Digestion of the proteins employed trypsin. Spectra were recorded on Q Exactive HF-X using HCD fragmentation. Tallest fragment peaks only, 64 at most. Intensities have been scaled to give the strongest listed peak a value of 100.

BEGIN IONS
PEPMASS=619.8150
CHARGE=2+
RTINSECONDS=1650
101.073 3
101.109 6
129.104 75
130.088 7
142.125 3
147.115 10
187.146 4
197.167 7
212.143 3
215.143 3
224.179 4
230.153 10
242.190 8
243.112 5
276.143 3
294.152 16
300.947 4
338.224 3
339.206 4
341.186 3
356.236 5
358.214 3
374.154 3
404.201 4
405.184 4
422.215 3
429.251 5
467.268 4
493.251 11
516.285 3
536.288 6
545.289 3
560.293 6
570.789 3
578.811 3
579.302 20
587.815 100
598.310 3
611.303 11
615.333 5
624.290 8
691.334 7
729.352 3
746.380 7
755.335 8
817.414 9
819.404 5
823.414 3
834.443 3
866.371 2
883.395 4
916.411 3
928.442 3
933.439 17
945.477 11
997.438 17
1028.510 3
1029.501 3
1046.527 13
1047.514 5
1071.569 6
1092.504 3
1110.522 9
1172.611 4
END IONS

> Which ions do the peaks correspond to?
147.115 -> y1 +K, 294.152 -> y2 +M[Oxidation], 422.215 -> y3 +Q, 493.251 -> y4 +A, 624.290 -> y5 +M, 755.335 -> y6 +M, 883.395 -> y7 +Q, 997.438 -> y8 +N, 1110.522 -> y9 +L, 242.190 -> b2 +KL, 356.236 -> b3 +N, 615.333 -> b5 +QM, 746.380 -> b6 +M, 817.414 -> b7 +A, 945.477 -> b8 +Q, 1092.504 -> b9 +M[Oxidation], 129.104 -> y1-H2O, 130.088 -> y1-NH3, 230.153 -> y2-CH4SO, 276.143 -> y2-H2O, 358.214 -> y3-CH4SO, 404.201 -> y3-H2O, 405.184 -> y3-NH3, 429.251 -> y4-CH4SO, 560.293 -> y5-CH4SO, 691.334 -> y6-CH4SO, 866.371 -> y7-NH3, 933.439 -> y8-CH4SO, 1046.527 -> y9-CH4SO, 224.179 -> b2-H2O, 338.224 -> b3-H2O, 339.206 -> b3-NH3, 467.268 -> b4-NH3, 598.310 -> b5-NH3, 729.352 -> b6-NH3, 928.442 -> b8-NH3, 1028.510 -> b9-CH4SO, 101.109 -> a1, 587.815 -> p-CH4SO^2, 611.303 -> p-NH3^2, 374.154 -> int NQM, 101.073 -> Q immonium

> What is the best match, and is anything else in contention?
1. KLNQMMAQM[Oxidation]K (confident, 99%)

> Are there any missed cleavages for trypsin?
The missed-cleavage count is 1, with no cut after K1.